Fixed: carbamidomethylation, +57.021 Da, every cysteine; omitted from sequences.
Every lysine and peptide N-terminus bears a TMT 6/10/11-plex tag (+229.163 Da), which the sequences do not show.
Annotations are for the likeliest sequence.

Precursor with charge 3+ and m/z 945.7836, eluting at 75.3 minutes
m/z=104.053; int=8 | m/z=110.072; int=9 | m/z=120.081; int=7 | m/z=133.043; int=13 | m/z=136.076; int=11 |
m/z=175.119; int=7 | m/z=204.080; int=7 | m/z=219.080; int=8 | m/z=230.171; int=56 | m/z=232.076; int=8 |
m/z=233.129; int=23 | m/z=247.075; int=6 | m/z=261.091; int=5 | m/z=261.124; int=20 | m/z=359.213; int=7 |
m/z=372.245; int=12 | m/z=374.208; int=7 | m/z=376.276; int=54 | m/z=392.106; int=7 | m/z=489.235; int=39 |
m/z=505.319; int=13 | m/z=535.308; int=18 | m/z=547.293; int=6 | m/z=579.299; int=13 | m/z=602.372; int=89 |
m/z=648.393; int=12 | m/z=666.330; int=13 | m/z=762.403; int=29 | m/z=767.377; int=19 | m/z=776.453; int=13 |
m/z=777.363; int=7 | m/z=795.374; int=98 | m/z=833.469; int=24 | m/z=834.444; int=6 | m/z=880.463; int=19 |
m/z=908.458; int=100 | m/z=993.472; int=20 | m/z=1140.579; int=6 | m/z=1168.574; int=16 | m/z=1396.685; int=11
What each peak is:
- 376.28: y1
- 505.32: y2
- 602.37: y3
- 762.40: y4
- 993.47: y6
- 359.21: b1
- 579.30: b3
- 666.33: b4
- 795.37: b5
- 908.46: b6
- 1168.57: b8
- 1396.69: b10
- 777.36: b5-H2O
- 767.38: a5
- 880.46: a6
- 1140.58: a8
- 204.08: int(CA-CO)
- 219.08: int(DM-CO)
- 232.08: int(CA)
- 233.13: int(PY-CO)
- 247.08: int(DM)
- 261.09: int(ME)
- 261.12: int(PY)
- 374.21: int(LPY)
- 392.11: int(CAC)
- 489.24: int(PYLD)
- 104.05: imm. M
- 133.04: imm. C(cam)
- 136.08: imm. Y
- 230.17: intact tag
Assignment: EGYSELPYLDMESVCACPEK
Estimated probability: 99%
Elemental formula: C117[13C]8H193N25[15N]2O41S3
Calculated monoisotopic mass: 2834.3219 Da
Matched intensity: 87%
Backbone bonds with an ion: 12 of 19
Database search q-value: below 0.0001
Organism: Mus musculus

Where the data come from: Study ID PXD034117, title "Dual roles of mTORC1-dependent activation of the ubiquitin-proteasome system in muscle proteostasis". Organism(s): Mus musculus. Proteolysis: trypsin. Instrument = Q Exactive HF.